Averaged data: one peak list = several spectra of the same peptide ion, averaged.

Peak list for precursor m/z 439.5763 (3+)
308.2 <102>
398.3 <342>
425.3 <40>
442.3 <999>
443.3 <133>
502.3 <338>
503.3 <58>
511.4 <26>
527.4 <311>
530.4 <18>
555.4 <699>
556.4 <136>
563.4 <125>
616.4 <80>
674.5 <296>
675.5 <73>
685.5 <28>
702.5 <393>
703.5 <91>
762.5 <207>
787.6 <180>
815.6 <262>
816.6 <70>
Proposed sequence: RGDILFLHMSK
Reliability: 90%
Other contenders: none
PTMs: none; Formula: C59H97N17O15S; Calculated monoisotopic mass: 1315.7071 Da; Intensity explained: 81%; Bond coverage: 4 of 10
Peak annotations:
442.3	b4
555.4	b5
702.5	b6
502.3	y4
674.5	a6
815.6	b7
762.5	y6
787.6	a7
556.4	b5 isotope
443.3	b4 isotope
308.2	y5^2
703.5	b6 isotope
816.6	b7 isotope
503.3	y4 isotope
425.3	b4-NH3
685.5	b6-NH3

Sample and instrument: The sample was prepared from Zea mays. Fragmented by HCD. MS2 resolution: low (0.5 m/z tolerance).